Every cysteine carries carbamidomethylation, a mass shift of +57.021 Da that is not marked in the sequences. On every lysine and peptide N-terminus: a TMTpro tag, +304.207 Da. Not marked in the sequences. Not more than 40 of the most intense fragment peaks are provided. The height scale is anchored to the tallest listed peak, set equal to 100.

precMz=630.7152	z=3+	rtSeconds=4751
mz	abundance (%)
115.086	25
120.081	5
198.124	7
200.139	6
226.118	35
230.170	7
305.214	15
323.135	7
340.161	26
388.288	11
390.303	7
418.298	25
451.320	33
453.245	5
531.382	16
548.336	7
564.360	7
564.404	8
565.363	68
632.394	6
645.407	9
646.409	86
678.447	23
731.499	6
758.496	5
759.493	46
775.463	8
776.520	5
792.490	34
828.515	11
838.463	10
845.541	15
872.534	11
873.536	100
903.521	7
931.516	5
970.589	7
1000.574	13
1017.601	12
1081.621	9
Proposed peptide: LLDLNPQNINK (0.99)
Modifications: only the fixed ones; Elemental formula: C72[13C]14H146N18[15N]4O24; Precursor mass error: +0.3 ppm; Share of listed intensity explained: 81%; Cleavages seen: 10 of 10; Protein: AP-2 complex subunit beta (Ap2b1, P62944); Protein positions: 196-206
Peak assignments: b5 (873.536) | b3 (646.409) | y2 (565.363) | b4 (759.493) | internal PQ (226.118) | y4 (792.490) | y1 (451.320) | internal NPQ (340.161) | b1 (418.298) | y3 (678.447) | b2 (531.382) | whole tag (305.214) | a5 (845.541) | y6-NH3 (1000.574) | y6 (1017.601) | b7-NH3 (1081.621) | y4-NH3 (775.463) | b6 (970.589) | internal PQ-CO (198.124) | y5-NH3 (903.521) | y2-NH3 (548.336) | a1 (390.303) | a4 (731.499) | internal LNPQ (453.245)

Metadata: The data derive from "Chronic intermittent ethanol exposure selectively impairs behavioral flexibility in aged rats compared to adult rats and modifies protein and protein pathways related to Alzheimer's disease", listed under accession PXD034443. The sample material stems from Rattus norvegicus. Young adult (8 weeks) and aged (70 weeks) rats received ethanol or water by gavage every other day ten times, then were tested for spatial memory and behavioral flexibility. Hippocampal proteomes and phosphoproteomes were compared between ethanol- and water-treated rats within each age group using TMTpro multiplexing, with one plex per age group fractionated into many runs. Conditions of this sample: material: hippocampus; time: aged (70 weeks old at start); tmt mix: ethanol gavage and water gavage rats; fraction: 15. Cleavage enzyme: trypsin. Acquisition instrument: Q Exactive HF.